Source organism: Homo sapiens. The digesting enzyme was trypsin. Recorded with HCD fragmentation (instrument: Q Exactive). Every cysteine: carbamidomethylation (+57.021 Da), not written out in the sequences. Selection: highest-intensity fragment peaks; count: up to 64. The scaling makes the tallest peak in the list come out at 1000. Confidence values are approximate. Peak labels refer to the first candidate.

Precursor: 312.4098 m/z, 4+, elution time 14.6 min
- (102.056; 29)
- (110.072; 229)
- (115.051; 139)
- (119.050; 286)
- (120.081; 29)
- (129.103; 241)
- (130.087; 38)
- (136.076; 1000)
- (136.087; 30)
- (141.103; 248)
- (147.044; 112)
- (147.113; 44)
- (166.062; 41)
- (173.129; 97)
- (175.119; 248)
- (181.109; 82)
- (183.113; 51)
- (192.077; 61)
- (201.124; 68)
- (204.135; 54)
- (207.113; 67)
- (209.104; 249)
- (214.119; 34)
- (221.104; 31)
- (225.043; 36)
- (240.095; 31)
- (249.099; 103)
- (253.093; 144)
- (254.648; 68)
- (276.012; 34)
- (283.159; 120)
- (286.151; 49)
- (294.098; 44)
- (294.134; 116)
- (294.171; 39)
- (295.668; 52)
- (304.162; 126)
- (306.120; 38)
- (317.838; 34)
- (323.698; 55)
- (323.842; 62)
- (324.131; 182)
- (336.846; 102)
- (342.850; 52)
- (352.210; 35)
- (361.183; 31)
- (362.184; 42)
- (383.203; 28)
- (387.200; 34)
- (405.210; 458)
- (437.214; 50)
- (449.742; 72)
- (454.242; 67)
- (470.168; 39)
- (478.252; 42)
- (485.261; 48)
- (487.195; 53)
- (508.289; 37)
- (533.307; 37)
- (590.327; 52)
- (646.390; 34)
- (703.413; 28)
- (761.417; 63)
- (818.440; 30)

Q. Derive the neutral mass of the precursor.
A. 1245.610 Da, calculated as (m/z − 1.00728) × 4.

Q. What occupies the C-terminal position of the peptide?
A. R, arginine.

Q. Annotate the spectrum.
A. y1 = 175.12, y2 = 304.16, y3 = 405.21, b4 = 487.20, y2-H2O = 286.15, y3-H2O = 387.20, a2 = 207.11, AHD internal = 324.13, AHDL internal = 437.21, E immonium = 102.06, H immonium = 110.07, Y immonium = 136.08

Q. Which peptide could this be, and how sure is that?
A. YAHDLK(gg)TER, 0.95

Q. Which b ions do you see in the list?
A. b4.

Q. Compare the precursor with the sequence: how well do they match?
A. The error is -0.1 ppm relative to the theoretical m/z of 312.4098.

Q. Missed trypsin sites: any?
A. None.